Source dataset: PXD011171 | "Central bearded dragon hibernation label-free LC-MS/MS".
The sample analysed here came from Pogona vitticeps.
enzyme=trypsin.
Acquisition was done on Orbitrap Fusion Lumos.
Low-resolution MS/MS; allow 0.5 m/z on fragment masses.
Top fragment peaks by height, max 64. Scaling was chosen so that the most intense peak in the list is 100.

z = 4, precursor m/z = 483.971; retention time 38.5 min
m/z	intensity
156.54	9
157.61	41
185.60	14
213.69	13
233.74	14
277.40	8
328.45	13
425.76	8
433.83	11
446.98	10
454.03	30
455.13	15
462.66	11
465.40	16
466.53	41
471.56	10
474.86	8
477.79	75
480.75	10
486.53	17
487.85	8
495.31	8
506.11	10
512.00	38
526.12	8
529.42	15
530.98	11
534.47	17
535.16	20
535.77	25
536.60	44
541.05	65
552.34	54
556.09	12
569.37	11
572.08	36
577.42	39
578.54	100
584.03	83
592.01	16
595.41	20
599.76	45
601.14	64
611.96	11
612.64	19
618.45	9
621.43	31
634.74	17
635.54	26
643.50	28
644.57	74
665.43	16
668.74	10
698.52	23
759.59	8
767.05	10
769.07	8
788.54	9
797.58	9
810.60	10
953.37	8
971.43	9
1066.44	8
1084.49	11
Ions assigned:
m/z 465.40: y4+
m/z 552.34: y5+
m/z 665.43: y6+
m/z 618.45: y11++
m/z 698.52: y12++
m/z 767.05: y13++
m/z 810.60: y14++
m/z 584.03: y15+++
m/z 621.43: y16+++
m/z 578.54: b10++
m/z 634.74: b11++
m/z 569.37: b10-H2O++
m/z 512.00: y13+++ or b9-H2O++
Likeliest peptide: ALESHC(+57.02)RADDLISHDGH, confident
Molecular formula: C78H121N27O29S
Calculated monoisotopic mass: 1931.8544 Da
Bond coverage: 10 of 16
Protein: Serine/threonine protein phosphatase 2A regulatory subunit (PPP2R5C, A0A6J0TLX9)
Location: 563-579
Taxon: Pogona vitticeps